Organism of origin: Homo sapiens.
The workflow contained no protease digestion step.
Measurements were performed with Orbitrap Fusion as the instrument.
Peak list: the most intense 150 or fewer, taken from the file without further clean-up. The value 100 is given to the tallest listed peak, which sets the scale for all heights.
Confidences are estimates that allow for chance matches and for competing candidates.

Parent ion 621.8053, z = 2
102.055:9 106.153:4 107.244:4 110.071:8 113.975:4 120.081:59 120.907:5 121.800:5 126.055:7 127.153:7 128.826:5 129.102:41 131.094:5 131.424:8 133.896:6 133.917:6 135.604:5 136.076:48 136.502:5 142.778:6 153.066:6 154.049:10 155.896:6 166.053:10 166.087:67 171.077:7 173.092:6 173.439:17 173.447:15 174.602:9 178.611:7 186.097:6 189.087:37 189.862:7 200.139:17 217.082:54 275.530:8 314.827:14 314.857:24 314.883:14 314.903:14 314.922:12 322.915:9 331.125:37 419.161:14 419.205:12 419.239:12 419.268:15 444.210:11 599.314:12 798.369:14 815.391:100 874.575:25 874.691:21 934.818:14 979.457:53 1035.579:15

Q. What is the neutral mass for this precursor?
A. That works out to 1241.596 Da: (m/z − 1.00728) × 2.

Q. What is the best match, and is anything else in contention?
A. {"SENIQKDYVF": "99%"}

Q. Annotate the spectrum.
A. Imm-E 102.055 | Imm-F 120.081 | Imm-Y 136.076 | y1 166.087 | a2 189.087 | b2 217.082 | b3 331.125 | b4 444.210 | b7-NH3 798.369 | b7 815.391

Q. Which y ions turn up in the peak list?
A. y1.

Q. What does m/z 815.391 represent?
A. Peak at m/z 815.391, assigned b7: the first 7 residues (SENIQKD), charge 1+.

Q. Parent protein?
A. FERM, ARHGEF and pleckstrin domain-containing protein 1 (FARP1, Q9Y4F1), residues 989 to 998.

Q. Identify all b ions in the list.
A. b2, b3, b4 and b7.